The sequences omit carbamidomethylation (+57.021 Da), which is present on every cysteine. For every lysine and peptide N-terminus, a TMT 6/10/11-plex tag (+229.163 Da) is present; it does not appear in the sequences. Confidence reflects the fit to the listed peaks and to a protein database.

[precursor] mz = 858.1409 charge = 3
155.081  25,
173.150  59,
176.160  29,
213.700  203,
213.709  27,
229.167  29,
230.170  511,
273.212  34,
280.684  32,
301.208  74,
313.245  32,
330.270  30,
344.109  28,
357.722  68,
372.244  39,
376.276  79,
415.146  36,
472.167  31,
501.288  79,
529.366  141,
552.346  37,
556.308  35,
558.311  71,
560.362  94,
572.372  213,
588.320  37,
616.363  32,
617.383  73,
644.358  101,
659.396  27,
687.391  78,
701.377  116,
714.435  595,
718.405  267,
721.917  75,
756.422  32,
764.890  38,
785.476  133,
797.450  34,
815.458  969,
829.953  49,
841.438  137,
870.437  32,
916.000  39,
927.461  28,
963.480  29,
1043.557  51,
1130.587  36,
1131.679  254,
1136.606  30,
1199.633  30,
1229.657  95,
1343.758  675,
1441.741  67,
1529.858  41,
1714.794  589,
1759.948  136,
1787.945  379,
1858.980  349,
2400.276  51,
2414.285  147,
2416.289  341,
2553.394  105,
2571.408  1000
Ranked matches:
1. AAESVSKPDVSEEAPGPSK (99%)
Modifications: only the fixed ones | Chemical formula: C103[13C]12H189N24[15N]3O38 | Mass error: +0.3 ppm | Share of listed intensity explained: 45% | Bonds covered: 15 of 18 | Observed mass: 2571.401 Da | Order not shown by the fragments: S6-K7, P8-D9, P17-S18
Identified fragments: 230.17 intact tag; 273.21 a1; 280.68 y3++; 301.21 b1; 357.72 y5++; 372.24 b2; 376.28 y1; 501.29 b3; 560.36 y3; 588.32 b4; 617.38 y4; 659.40 a5; 687.39 b5; 714.44 y5; 721.92 b10++; 785.48 y6; 829.95 b12++; 1043.56 y8; 1130.59 y9; 1131.68 b7; 1136.61 y18++; 1229.66 y10; 1343.76 b9; 1441.74 y12; 1529.86 b11; 1759.95 a13; 1787.95 b13; 1858.98 b14

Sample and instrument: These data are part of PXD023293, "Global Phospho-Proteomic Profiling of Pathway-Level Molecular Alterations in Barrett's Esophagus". Species of origin: Homo sapiens. Sample conditions: material: esophageal biopsy; multiplexed: Barrett's esophagus, paired adjacent normal and non-Barrett's control biopsies. Proteolysis: trypsin. The mass spectrometer used for acquisition was Q Exactive HF-X. Where isotope peaks gave a fragment's charge, it was converted to its singly charged m/z.